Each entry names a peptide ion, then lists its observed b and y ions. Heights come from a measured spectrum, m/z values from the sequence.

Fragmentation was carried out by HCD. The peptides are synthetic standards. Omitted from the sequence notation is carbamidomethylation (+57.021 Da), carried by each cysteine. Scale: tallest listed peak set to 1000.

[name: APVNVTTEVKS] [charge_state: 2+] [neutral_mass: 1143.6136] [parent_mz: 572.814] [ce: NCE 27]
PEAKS
106.050[20] <y1>, 169.097[370] <b2>, 234.145[360] <y2>, 268.166[170] <b3>, 333.213[190] <y3>, 382.208[140] <b4>,
462.256[40] <y4>, 481.277[200] <b5>, 488.769[20] <y9^2>, 520.293[50] <b10^2>, 537.295[1000] <y10^2>, 563.304[130] <y5>,
582.325[40] <b6>, 664.351[400] <y6>, 683.372[20] <b7>, 763.420[180] <y7>, 812.415[210] <b8>, 877.463[530] <y8>,
911.483[220] <b9>, 976.531[330] <y9>, 1073.584[40] <y10>

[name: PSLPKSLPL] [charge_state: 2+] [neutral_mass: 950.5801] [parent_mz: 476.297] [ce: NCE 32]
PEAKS
132.102[80] <y1>, 185.092[400] <b2>, 229.155[1000] <y2>, 298.176[110] <b3>, 327.713[10] <y6^2>, 342.239[20] <y3>,
395.229[20] <b4>, 410.750[30] <b8^2>, 523.324[90] <b5>, 557.366[20] <y5>, 610.356[50] <b6>, 654.419[560] <y6>,
723.440[220] <b7>, 767.503[100] <y7>, 820.493[20] <b8>, 854.535[100] <y8>

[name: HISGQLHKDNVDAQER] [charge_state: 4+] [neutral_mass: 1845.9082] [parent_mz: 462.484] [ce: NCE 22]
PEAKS
410.551[333] <b11^3>, 432.220[333] <y3>, 448.893[1000] <b12^3>, 472.572[333] <b13^3>, 503.257[833] <y4>, 532.929[167] <y14^3>,
606.292[167] <y10^2>, 615.323[167] <b11^2>, 618.284[1000] <y5>

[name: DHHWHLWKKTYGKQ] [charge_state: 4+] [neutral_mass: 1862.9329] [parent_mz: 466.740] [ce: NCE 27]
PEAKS
147.076[641] <y1>, 248.132[51] <y4^2>, 253.093[1000] <b2>, 275.171[103] <y2>, 288.619[26] <b4^2>, 298.656[103] <y5^2>,
332.193[308] <y3>, 357.149[461] <b5^2>, 362.703[128] <y6^2>, 384.557[128] <y9^3>, 390.152[333] <b3>, 413.691[154] <b6^2>,
423.553[718] <b9^3>, 426.751[103] <y7^2>, 430.244[179] <y10^3>, 457.235[205] <b10^3>, 492.270[256] <y11^3>, 495.256[436] <y4>,
506.730[51] <b7^2>, 511.590[77] <b11^3>, 519.790[461] <y8^2>, 530.597[51] <b12^3>, 537.956[1000] <y12^3>, 570.778[128] <b8^2>,
573.295[487] <b13^3>, 576.231[77] <b4>, 576.332[436] <y9^2>, 596.304[385] <y5>, 634.825[128] <b9^2>, 644.862[154] <y10^2>,
713.290[128] <b5>, 724.399[128] <y6>, 737.901[51] <y11^2>, 826.374[77] <b6>, 852.494[77] <y7>, 1012.454[51] <b7>

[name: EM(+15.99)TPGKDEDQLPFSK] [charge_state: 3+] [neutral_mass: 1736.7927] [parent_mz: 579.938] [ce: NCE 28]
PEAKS
147.113[40] <y1>, 234.145[130] <y2>, 239.637[60] <y4^2>, 277.085[110] <b2>, 378.133[50] <b3>, 381.213[60] <y3>,
478.266[750] <y4>, 482.243[20] <y8^2>, 591.350[170] <y5>, 603.804[40] <y10^2>, 632.314[160] <y11^2>, 680.841[1000] <y12^2>,
719.409[100] <y6>, 731.365[460] <y13^2>, 834.436[70] <y7>, 963.478[30] <y8>, 1078.505[70] <y9>, 1263.622[30] <y11>

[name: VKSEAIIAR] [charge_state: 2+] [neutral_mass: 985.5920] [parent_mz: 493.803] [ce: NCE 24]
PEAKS
175.119[10] <y1>, 228.171[240] <b2>, 246.156[10] <y2>, 315.203[30] <b3>, 359.240[30] <y3>, 444.269[300] <y8^2>,
472.324[50] <y4>, 515.282[10] <b5>, 543.361[80] <y5>, 628.366[10] <b6>, 672.404[90] <y6>, 759.436[1000] <y7>,
887.531[10] <y8>

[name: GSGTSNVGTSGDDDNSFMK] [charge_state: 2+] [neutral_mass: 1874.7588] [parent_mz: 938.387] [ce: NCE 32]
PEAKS
145.061[30] <b2>, 147.113[110] <y1>, 202.082[110] <b3>, 278.153[100] <y2>, 303.130[100] <b4>, 425.222[80] <y3>,
512.254[120] <y4>, 603.273[100] <b7>, 626.297[190] <y5>, 741.324[190] <y6>, 856.351[150] <y7>, 971.378[80] <y8>,
1028.399[190] <y9>, 1115.431[310] <y10>, 1216.479[200] <y11>, 1273.500[1000] <y12>, 1372.568[170] <y13>

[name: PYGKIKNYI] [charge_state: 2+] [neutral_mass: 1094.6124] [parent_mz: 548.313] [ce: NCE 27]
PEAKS
132.102[111] <y1>, 261.123[444] <b2>, 295.165[222] <y2>, 318.145[56] <b3>, 446.240[111] <b4>, 482.766[833] <b8^2>,
499.787[333] <y8^2>, 537.303[111] <y4>, 559.324[167] <b5>, 650.387[167] <y5>, 687.419[167] <b6>, 778.482[111] <y6>,
801.462[111] <b7>, 835.504[1000] <y7>, 964.525[56] <b8>, 998.567[500] <y8>

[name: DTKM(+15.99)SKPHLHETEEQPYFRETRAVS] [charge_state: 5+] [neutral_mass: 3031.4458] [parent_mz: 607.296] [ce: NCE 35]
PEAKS
106.050[40] <y1>, 217.082[50] <b2>, 345.177[40] <b3>, 397.869[20] <b10^3>, 409.216[80] <y10^3>, 409.728[10] <y7^2>,
440.884[30] <b11^3>, 474.566[40] <b12^3>, 483.262[60] <y8^2>, 517.580[30] <b13^3>, 527.771[20] <b9^2>, 533.304[60] <y5>,
560.595[40] <b14^3>, 564.793[130] <y9^2>, 579.244[20] <b5>, 596.301[70] <b10^2>, 613.320[1000] <y10^2>, 660.313[50] <y16^3>,
660.822[40] <b11^2>, 662.347[20] <y6>, 677.349[150] <y11^2>, 707.339[10] <b6>, 711.346[20] <b12^2>, 741.870[140] <y12^2>,
743.694[10] <y18^3>, 775.867[30] <b13^2>, 776.045[40] <y19^3>, 806.392[80] <y13^2>, 840.388[30] <b14^2>, 856.916[70] <y14^2>,
921.437[40] <y15^2>, 989.966[30] <y16^2>, 1046.508[20] <y17^2>

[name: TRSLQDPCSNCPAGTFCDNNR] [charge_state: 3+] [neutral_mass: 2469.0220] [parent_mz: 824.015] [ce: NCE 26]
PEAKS
175.119[20] <y1>, 258.156[40] <b2>, 399.709[20] <b7^2>, 403.205[110] <y3>, 413.169[30] <y6^2>, 458.272[40] <b4>,
479.724[30] <b8^2>, 518.232[90] <y4>, 523.240[30] <b9^2>, 576.249[420] <y10^2>, 580.262[70] <b10^2>, 586.331[240] <b5>,
656.264[120] <y11^2>, 660.277[500] <b11^2>, 678.262[200] <y5>, 701.358[650] <b6>, 708.803[40] <b12^2>, 744.322[60] <b13^2>,
772.833[20] <b14^2>, 798.410[40] <b7>, 823.357[40] <b15^2>, 825.331[270] <y6>, 885.343[90] <y15^2>, 926.378[130] <y7>,
958.441[100] <b8>, 983.400[470] <y8>, 1045.473[90] <b9>, 1054.437[210] <y9>, 1151.490[1000] <y10>, 1159.516[220] <b10>,
1311.521[70] <y11>, 1319.547[230] <b11>, 1425.563[30] <y12>, 1487.637[40] <b13>, 1512.595[20] <y13>, 1544.658[20] <b14>

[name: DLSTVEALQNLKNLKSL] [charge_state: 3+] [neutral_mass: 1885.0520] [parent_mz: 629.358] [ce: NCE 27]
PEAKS
132.102[95] <y1>, 219.134[60] <y2>, 229.118[440] <b2>, 316.150[95] <b3>, 347.229[60] <y3>, 417.198[36] <b4>,
465.293[12] <y8^2>, 516.266[24] <b5>, 529.322[48] <y9^2>, 574.356[36] <y5>, 585.864[83] <y10^2>, 621.382[190] <y11^2>,
685.904[560] <y12^2>, 702.451[36] <y6>, 735.438[357] <y13^2>, 785.962[345] <y14^2>, 815.535[12] <y7>, 829.478[1000] <y15^2>,
929.578[48] <y8>, 1057.636[36] <y9>, 1170.720[24] <y10>

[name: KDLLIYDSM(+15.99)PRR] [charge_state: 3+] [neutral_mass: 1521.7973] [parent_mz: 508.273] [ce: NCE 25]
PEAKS
331.674[428] <y5^2>, 470.719[143] <y7^2>, 527.261[357] <y8^2>, 583.803[286] <y9^2>, 640.345[500] <y10^2>, 697.858[1000] <y11^2>,
861.472[71] <b7>

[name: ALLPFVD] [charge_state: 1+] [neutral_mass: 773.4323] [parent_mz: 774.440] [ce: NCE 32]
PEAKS
185.128[240] <b2>, 233.113[130] <y2>, 298.213[70] <b3>, 380.182[110] <y3>, 395.265[40] <b4>, 477.234[1000] <y4>,
542.334[30] <b5>, 590.318[130] <y5>, 641.402[30] <b6>